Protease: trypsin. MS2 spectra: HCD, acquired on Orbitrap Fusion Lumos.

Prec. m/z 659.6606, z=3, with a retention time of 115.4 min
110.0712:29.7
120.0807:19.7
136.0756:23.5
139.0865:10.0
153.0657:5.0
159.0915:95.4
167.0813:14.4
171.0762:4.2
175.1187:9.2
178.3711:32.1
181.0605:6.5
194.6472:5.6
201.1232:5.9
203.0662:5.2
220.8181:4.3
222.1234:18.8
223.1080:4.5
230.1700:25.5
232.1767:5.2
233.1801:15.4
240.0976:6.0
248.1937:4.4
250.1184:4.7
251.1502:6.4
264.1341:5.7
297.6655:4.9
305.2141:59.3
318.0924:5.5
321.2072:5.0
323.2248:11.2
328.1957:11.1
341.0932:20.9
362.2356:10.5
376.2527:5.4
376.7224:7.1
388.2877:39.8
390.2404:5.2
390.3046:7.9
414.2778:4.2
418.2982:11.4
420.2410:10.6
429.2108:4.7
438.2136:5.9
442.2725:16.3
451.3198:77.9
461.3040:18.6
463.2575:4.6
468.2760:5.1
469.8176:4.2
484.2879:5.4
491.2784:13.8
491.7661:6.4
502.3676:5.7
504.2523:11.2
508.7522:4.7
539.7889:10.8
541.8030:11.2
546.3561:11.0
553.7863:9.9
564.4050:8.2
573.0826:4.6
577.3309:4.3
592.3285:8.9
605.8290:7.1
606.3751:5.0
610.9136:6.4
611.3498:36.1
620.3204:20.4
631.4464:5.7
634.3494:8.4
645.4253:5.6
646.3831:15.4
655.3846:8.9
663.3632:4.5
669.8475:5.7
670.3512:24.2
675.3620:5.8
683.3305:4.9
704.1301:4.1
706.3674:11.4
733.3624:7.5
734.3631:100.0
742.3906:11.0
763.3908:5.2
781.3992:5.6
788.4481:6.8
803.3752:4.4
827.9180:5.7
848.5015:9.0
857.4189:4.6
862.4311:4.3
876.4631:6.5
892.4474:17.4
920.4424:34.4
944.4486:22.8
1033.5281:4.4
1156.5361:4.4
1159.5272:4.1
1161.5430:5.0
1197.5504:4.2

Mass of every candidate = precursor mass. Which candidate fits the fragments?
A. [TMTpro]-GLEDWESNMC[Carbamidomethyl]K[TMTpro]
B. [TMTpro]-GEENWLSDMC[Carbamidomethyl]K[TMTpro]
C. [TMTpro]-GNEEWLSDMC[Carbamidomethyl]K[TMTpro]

B fits best. Tally of matched b and y ions: 4 for A, 12 for B and 10 for C.

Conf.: 0.99
Explained peaks: 159.0915 (imm(W)), 297.6655 (y2-NH3^2), 305.2141 (tag ion), 362.2356 (b1), 429.2108 (y4^2), 451.3198 (y1), 491.2784 (b2), 592.3285 (a3), 611.3498 (y2), 620.3204 (b3), 706.3674 (a4), 734.3631 (b4), 742.3906 (y3), 857.4189 (y4), 892.4474 (a5), 920.4424 (b5), 944.4486 (y5), 1033.5281 (b6)